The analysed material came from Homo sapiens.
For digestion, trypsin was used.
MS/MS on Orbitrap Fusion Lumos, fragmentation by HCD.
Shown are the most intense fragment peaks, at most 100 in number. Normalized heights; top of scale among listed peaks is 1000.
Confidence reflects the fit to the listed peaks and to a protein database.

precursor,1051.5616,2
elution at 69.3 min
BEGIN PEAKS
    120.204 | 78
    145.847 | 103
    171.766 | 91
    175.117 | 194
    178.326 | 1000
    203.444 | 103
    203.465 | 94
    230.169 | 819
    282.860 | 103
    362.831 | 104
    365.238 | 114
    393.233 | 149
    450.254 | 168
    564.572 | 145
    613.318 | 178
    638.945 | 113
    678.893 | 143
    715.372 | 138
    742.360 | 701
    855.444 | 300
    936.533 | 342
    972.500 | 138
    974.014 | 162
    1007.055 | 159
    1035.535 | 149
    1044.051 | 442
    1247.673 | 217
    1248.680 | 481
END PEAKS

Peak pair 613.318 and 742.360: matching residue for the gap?
The interval measures 129.042 and matches glutamate (E), residue mass 129.043.

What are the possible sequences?
#1 [TMT6plex]-YGYEIPVDMLC[Carbamidomethyl]K[TMT6plex]R - 0.99

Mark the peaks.
  175.117 y1
  230.169 intact tag
  365.238 a1
  393.233 b1
  450.254 b2
  613.318 b3
  742.360 b4
  855.444 b5
  936.533 y5
  1247.673 y8

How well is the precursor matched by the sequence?
theoretical_mz=1051.5626; error=-0.9 ppm.